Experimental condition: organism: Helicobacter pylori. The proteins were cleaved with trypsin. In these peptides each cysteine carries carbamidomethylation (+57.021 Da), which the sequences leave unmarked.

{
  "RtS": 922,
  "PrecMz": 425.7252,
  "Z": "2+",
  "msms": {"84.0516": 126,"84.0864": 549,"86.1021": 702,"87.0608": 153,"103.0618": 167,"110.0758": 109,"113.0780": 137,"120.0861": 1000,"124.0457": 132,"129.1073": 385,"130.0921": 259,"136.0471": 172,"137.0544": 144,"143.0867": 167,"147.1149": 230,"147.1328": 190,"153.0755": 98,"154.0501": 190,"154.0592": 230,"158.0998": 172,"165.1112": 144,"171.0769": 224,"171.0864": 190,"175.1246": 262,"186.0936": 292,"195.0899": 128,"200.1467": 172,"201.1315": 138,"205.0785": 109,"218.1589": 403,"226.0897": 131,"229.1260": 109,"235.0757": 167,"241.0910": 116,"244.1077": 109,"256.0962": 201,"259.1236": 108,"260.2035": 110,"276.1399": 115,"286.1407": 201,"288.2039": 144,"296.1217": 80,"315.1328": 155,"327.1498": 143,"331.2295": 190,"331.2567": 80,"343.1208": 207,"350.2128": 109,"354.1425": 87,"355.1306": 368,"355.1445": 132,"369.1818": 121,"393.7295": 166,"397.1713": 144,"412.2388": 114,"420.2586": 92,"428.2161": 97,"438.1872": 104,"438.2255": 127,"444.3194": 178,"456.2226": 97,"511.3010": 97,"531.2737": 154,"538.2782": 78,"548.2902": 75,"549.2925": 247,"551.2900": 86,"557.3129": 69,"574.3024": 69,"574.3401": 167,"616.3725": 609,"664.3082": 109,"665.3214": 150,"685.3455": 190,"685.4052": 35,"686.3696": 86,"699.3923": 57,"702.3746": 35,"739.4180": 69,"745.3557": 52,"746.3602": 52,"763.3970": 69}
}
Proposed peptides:
- SM[Oxidation]GDLLAK [90%]
Mods: oxidation on M2 | Chemical formula: C35H63N9O13S | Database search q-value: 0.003
Fragment assignments:
* 147.1149 = y1
* 171.0769 = b2-CH4SO
* 235.0757 = b2
* 331.2295 = y3
* 444.3194 = y4
* 616.3725 = y6
* 763.3970 = y7